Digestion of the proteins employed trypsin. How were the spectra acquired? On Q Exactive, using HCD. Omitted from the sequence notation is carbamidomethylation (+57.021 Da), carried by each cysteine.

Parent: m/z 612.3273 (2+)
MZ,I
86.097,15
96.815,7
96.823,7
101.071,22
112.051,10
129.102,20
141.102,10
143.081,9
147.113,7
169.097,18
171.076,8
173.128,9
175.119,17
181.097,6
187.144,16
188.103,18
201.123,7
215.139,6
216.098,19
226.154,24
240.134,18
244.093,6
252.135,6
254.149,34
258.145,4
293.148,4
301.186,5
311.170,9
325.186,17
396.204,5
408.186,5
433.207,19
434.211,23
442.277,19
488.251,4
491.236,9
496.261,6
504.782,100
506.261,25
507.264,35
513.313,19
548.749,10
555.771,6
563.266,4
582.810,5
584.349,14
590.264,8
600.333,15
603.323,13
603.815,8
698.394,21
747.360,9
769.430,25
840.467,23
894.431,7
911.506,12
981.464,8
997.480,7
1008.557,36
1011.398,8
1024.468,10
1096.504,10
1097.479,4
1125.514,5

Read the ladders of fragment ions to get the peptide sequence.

The precursor sits at m/z 612.3273 with charge 2+, so the neutral mass is 1222.640 Da.

y ions read from the C-terminal end; the starting point is water plus a proton (19.018):
y1 175.119: +156.101 = R
y 442.277: +267.158 = a gap (residues unknown)
y 513.313: +71.036 = A
y 584.349: +71.036 = A
y 698.394: +114.045 = N
y 769.430: +71.036 = A
y 840.467: +71.037 = A
y 911.506: +71.039 = A
y 1008.557: +97.051 = P
Going from the last y ion to the whole peptide (MH+): 215.09 = a gap (could be N + T, or Q + S, in either order)

From these steps alone: {215.09}PAAANAA{267.158}R.

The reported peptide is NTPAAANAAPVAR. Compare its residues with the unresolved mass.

Gap 215.09 -> NT (215.091)
Gap 267.158 -> PVA (267.158)
The whole peptide comes to 1222.642 Da, against 1222.640 measured.

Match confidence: 99%
Fragment assignments:
- y1, 175.119
- a2, 188.103
- b2, 216.098
- internal PAA, 240.134
- internal PAAA, 311.170
- y4, 442.277
- y11(2+), 504.782
- y5, 513.313
- y6, 584.349
- precursor-18(2+), 603.323
- precursor-17(2+), 603.815
- y7, 698.394
- y8, 769.430
- y9, 840.467
- y10, 911.506
- y11, 1008.557